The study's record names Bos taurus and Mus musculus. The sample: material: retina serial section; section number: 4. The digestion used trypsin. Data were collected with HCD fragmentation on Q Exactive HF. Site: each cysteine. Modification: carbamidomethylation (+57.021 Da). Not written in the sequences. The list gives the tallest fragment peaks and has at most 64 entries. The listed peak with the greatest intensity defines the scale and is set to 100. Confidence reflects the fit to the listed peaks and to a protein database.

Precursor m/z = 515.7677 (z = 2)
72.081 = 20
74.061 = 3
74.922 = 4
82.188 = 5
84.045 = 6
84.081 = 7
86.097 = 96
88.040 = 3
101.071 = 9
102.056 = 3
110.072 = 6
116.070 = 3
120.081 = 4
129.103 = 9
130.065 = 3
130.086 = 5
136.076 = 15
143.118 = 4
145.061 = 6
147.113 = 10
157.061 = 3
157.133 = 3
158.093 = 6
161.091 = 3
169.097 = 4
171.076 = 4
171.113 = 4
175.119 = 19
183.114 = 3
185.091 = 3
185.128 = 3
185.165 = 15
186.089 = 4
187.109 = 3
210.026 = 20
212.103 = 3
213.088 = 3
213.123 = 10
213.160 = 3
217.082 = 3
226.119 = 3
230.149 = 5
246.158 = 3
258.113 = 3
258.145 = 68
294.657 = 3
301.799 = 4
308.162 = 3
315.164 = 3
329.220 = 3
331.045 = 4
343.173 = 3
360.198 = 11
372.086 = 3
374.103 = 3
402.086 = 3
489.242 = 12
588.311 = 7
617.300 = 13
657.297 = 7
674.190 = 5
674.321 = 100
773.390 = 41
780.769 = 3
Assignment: SGLVGQENAR
Probability: 0.99
Runners-up: none found
Cleavages seen: 8 of 9
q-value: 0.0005
Precursor neutral mass: 1029.521 Da
Specificity: one end was not made by the enzyme
Order not fixed by the main ion series: S1-G2
Ion assignments: {"y1": 175.119, "y2": 246.158, "y3": 360.198, "y4": 489.242, "y5": 617.300, "y6": 674.321, "y7": 773.390, "b2": 145.061, "b3": 258.145, "y1-NH3": 158.093, "y3-NH3": 343.173, "y6-NH3": 657.297, "a3": 230.149, "int. GL-CO": 143.118, "int. GL": 171.113, "int. LV-CO": 185.165, "int. GQ": 186.089, "int. LV": 213.160, "immonium V": 72.081, "immonium E-H2O": 84.045, "immonium L/I": 86.097, "immonium Q": 101.071, "immonium E": 102.056}